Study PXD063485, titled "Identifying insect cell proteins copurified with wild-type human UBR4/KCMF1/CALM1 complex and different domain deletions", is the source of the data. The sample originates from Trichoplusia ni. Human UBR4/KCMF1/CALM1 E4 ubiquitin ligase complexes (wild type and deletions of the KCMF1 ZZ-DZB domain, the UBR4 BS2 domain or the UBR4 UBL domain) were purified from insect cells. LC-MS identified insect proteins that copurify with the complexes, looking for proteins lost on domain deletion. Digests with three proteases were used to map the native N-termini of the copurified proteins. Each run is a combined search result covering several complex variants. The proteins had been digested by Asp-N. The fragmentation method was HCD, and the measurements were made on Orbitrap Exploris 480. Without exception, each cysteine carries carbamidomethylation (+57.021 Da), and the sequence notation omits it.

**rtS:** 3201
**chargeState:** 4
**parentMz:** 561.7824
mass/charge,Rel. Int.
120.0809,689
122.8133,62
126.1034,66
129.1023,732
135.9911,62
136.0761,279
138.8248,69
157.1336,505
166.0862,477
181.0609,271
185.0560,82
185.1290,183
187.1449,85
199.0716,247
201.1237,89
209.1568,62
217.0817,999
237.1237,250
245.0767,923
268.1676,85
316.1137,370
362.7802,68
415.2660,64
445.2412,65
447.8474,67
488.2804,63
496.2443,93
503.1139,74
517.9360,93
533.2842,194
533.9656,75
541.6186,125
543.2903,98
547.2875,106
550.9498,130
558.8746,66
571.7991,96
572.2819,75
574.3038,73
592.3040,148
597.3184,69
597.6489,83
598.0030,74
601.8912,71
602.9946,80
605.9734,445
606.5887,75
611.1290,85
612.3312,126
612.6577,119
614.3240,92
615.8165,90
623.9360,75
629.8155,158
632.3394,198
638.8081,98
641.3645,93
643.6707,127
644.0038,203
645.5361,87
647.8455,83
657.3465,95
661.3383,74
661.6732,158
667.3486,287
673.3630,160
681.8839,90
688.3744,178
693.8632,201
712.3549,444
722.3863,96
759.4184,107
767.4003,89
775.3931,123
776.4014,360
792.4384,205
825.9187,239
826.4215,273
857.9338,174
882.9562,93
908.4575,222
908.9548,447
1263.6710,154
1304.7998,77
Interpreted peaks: 120.0809 is imm. F | 136.0761 is imm. Y | 157.1336 is int. AI-CO | 166.0862 is y1+ | 185.1290 is int. AI | 201.1237 is int. SL | 217.0817 is a2+ | 245.0767 is b2+ | 316.1137 is b3+ | 517.9360 is y13+++ | 605.9734 is y15+++ | 632.3394 is y11++ | 643.6707 is y16+++ | 644.0038 is y16+++ isotope | 667.3486 is y17+++ | 712.3549 is y12++ | 767.4003 is y7+ | 776.4014 is y13++ | 857.9338 is y14++ | 908.4575 is y15++ | 908.9548 is y15++ isotope | 1263.6710 is y11+
Best candidate: DEAITYKCPKDREGKSSLF
Estimated confidence: confident
Other possibilities: nothing close
Mods: only the fixed ones
Chemical formula: C97H154N26O33S
Theoretical neutral mass: 2243.0892 Da
Precursor error: +5.0 ppm
Cleavages seen: 9 of 18
Observed mass: 2243.100 Da